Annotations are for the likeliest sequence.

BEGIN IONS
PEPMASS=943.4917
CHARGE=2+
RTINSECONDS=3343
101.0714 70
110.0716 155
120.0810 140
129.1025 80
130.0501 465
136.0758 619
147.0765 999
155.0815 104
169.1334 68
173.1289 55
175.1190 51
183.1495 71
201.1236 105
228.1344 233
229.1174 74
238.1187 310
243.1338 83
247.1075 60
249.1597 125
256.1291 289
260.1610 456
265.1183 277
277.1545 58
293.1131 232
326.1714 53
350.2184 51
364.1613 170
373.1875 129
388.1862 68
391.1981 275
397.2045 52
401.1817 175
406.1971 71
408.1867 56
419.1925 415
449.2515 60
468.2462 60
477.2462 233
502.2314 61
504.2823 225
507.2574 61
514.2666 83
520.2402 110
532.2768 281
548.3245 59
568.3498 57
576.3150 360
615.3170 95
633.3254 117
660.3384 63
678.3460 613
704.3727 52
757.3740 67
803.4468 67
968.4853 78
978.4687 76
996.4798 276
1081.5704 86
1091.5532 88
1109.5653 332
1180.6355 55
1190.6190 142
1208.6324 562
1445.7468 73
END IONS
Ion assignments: y1 147.0765 | imm(Y) 136.0758 | y6 678.3460 | b10 1208.6324 | y1-NH3 130.0501 | y2 260.1610 | int PGTY 419.1925 | int PEHIV 576.3150 | b9 1109.5653 | int PGT-H2O 238.1187 | int PGT 256.1291 | int PGTYI 532.2768 | a2 265.1183 | b8 996.4798 | int YLN 391.1981 | int LN 228.1344 | int LPEH 477.2462 | b2 293.1131 | int YLNL 504.2823 | int PEH 364.1613 | imm(H) 110.0716 | b10-H2O 1190.6190 | int YL-CO 249.1597 | b5 633.3254 | b4 520.2402 | int PG 155.0815 | b5-H2O 615.3170 | b9-H2O 1091.5532 | a9 1081.5704 | y2-NH3 243.1338 | a8 968.4853 | b8-H2O 978.4687 | b13-H2O 1445.7468 | b3 406.1971 | imm(Q) 101.0714 | b3-H2O 388.1862 | y6-H2O 660.3384 | b4-H2O 502.2314 | int YL 277.1545 | a10 1180.6355 | int HIV 350.2184
Matches:
  EYLNLPEHIVPGTYIQ | 0.99
PTMs: none; Formula: C88H132N20O26; Theoretical neutral mass: 1884.9622 Da; Error: +3.5 ppm; Intensity explained: 85%; Specificity: one end was not made by the enzyme; Order taken from the database: E1-Y2, P6-H8, P11-Y14

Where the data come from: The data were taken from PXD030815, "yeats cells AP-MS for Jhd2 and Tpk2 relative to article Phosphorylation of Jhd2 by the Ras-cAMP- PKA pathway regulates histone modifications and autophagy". The material is from Saccharomyces cerevisiae. Yeast grown in YPD to OD600 1.0; bead-beater lysis; anti-FLAG or IgG bead pull-down of tagged bait; on-bead reduction, alkylation, trypsin digestion; C18 desalting; nanoLC (PepMap C18, 70 min gradient) on Q Exactive HF, DDA; Proteome Discoverer search with phosphosites. The sample: material: affinity-purified protein complexes from cell lysate; medium: YPD rich medium; time: grown to OD600 1.0; extract: anti-FLAG or IgG bead affinity purification, on-bead trypsin digest. The proteins were cleaved with trypsin. MS/MS on Q Exactive HF, fragmentation by HCD.